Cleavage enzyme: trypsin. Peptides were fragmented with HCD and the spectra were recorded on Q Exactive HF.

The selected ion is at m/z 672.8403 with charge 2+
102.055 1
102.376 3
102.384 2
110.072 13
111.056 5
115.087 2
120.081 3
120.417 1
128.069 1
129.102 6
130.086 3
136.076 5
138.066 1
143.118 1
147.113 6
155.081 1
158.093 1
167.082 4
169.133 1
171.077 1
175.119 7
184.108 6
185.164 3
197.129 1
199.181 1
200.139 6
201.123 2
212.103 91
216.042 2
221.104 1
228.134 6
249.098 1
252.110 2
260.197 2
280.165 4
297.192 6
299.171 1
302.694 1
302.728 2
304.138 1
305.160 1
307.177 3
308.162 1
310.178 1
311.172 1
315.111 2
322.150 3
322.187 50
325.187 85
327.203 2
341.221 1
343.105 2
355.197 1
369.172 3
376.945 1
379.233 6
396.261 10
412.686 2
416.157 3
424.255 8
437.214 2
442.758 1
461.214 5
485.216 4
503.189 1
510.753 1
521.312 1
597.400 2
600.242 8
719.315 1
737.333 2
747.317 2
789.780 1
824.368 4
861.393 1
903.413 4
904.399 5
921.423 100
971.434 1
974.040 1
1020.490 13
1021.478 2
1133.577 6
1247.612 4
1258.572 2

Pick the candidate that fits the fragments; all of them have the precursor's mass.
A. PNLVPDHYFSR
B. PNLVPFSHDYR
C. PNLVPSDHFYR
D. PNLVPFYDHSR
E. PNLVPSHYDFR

Candidate E. b and y ion matches: 13 for A, 13 for B, 15 for C, 13 for D and 17 for E.

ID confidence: high
Fragment assignments:
110.072: imm(H)
120.081: imm(F)
136.076: imm(Y)
158.093: y1-NH3
169.133: int VP-CO
175.119: y1
184.108: a2
197.129: int VP
200.139: int NL-CO
212.103: b2
228.134: int NL
297.192: a3
304.138: int PSH-H2O
305.160: y2-NH3
307.177: b3-H2O
308.162: b3-NH3
322.150: int PSH
322.187: y2
325.187: b3
327.203: int NLV
369.172: y5 2+
396.261: a4
412.686: y6 2+
416.157: int HYD
424.255: b4
437.214: y3
461.214: y7 2+
485.216: int PSHY
503.189: int SHYD
510.753: y8 2+
521.312: b5
600.242: int PSHYD
737.333: y5
824.368: y6
903.413: y7-H2O
904.399: y7-NH3
921.423: y7
1020.490: y8
1133.577: y9
1247.612: y10